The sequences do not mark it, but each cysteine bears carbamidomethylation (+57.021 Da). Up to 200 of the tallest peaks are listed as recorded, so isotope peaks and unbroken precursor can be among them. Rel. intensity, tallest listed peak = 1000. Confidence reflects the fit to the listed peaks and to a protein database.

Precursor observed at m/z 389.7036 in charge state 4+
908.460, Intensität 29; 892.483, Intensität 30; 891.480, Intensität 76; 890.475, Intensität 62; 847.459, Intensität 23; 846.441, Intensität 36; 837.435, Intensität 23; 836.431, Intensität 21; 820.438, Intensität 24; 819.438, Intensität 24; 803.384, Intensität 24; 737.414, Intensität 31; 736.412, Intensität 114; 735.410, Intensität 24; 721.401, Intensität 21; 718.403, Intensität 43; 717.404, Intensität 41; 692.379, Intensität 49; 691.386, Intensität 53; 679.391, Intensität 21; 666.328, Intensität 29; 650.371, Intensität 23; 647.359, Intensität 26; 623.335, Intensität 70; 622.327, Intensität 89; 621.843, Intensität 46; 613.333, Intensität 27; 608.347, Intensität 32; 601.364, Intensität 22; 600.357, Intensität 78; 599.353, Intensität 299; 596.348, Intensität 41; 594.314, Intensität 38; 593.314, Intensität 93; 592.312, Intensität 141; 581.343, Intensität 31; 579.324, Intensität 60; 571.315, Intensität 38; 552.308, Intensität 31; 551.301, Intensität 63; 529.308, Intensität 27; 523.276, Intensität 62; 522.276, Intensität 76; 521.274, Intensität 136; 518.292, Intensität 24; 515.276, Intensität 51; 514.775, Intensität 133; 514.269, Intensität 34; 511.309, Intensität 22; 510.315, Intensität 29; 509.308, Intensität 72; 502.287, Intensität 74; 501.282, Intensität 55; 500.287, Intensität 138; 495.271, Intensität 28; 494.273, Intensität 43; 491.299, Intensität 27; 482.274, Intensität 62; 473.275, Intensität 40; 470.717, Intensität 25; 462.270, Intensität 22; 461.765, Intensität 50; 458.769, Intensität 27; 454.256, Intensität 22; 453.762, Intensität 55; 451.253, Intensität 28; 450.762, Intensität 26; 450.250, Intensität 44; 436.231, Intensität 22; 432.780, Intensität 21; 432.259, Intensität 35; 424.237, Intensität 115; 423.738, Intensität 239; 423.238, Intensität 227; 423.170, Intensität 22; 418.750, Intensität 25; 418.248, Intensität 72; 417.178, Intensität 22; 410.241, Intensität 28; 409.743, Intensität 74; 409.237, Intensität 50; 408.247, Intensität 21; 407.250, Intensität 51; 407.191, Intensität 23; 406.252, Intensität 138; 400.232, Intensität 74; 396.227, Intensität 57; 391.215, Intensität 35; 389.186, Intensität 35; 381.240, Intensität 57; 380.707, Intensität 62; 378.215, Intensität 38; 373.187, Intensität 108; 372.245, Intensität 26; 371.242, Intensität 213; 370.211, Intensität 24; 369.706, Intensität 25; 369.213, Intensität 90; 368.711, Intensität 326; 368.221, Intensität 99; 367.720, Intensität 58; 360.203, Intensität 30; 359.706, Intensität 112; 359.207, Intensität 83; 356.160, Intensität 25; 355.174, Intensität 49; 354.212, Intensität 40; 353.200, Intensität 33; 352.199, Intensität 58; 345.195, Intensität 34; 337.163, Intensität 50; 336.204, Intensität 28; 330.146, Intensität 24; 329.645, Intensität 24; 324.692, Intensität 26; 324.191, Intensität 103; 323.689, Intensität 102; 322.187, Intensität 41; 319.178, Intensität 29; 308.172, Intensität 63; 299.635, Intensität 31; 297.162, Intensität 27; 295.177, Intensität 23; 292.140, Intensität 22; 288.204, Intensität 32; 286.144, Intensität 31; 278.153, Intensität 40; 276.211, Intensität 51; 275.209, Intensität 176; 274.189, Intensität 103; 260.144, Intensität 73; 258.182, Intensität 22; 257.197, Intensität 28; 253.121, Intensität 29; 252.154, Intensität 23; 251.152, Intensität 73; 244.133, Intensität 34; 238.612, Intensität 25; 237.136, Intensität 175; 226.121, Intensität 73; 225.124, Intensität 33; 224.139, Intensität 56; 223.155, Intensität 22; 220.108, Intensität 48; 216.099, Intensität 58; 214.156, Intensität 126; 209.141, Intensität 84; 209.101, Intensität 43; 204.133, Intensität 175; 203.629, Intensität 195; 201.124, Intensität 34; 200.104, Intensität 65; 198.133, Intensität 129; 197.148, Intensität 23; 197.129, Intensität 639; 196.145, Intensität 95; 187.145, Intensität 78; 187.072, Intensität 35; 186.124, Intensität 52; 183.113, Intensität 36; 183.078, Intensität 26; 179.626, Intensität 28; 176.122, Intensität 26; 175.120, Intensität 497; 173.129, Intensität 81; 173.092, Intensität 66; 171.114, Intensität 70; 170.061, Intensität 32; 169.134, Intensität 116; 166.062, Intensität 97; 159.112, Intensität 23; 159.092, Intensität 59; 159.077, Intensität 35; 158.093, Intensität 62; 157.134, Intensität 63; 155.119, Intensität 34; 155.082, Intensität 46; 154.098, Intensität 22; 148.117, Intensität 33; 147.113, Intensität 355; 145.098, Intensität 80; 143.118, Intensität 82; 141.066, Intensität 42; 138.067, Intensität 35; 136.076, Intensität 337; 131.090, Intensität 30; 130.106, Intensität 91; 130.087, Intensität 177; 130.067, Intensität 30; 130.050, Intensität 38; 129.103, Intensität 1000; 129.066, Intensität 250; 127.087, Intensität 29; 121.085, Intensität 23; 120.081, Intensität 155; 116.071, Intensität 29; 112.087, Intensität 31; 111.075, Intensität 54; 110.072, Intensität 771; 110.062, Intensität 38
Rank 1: DKYNEAVHVEPVR
Probability correct: 99%
Molecular formula: C68H106N20O22
Bonds covered: 10 of 12
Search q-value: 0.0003
From protein: Protein Wnt-7a (WNT7A, O00755)
Protein positions: 230-242
Measured neutral mass: 1554.785 Da
Assigned peaks: immonium H (110.072), immonium H iso1 (111.075), immonium R-NH3 (112.087), immonium Y (136.076), y1-NH3 (158.093), y1 (175.120), y1 iso1 (176.122), y3²⁺ (186.124), b2-H2O (226.121), b2 (244.133), y2 (274.189), int AVH (308.172), int VHV (336.204), y3-NH3 (354.212), y6-H2O²⁺ (359.706), y6²⁺ (368.711), y6²⁺ iso1 (369.213), y3 (371.242), y3 iso1 (372.245), b3 (407.191), y7-H2O²⁺ (409.237), y7²⁺ (418.248), y7²⁺ iso1 (418.750), y8²⁺ (453.762), b8-NH3²⁺ (470.717), y4-H2O (482.274), y4 (500.287), y5-H2O (581.343), y5 (599.353), y5 iso1 (600.357), y5 iso2 (601.364), y6-H2O (718.403), y6 (736.412), y6 iso1 (737.414)

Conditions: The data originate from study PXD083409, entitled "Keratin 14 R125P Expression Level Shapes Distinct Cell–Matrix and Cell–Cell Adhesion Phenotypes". Source organism: Homo sapiens. Experimental condition: material: integrin adhesion complexes from keratinocytes; time: 72 h culture; extract: DTBP-crosslinked integrin adhesion complex isolation, in-gel trypsin digestion. The peptides come from proteins digested with trypsin. The instrument in this experiment was Q Exactive HF.